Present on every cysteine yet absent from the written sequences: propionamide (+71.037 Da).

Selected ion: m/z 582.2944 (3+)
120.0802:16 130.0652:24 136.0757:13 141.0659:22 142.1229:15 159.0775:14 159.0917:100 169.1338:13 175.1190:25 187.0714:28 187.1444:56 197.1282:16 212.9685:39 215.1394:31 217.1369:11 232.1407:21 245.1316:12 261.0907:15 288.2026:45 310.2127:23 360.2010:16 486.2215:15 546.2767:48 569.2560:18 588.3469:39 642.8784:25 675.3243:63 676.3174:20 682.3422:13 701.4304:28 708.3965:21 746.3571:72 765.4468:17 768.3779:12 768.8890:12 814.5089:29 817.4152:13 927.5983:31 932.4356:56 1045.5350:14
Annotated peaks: y1 +R = 175.1190, y2 +G = 232.1407, y3 +Q = 360.2010, y4 +W = 546.2767, y5 +E = 675.3243, y6 +A = 746.3571, y7 +W = 932.4356, y8 +L = 1045.5350, b2 +AD = 187.0714, b5 +ADL = 486.2215, b6-H2O = 569.2560, b7-H2O = 682.3422, a2 = 159.0775, internal LT-CO = 187.1444, internal LT-H2O = 197.1282, internal LT = 215.1394, immonium W = 159.0917
Possible identities: {"ADADLTLLWAEWQGR": 0.99}
Formula: C79H117N21O24
Error: +1.9 ppm
Explained intensity: 55%
Bonds covered: 10 of 14
Taxon: Bos taurus
Residues the ladder does not order: A1-D2, A3-L5, T6-L7

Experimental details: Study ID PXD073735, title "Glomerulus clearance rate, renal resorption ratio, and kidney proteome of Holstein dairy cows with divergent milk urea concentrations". Derived from Bos taurus. The proteins were cleaved with trypsin. Instrument for these spectra: Q Exactive HF.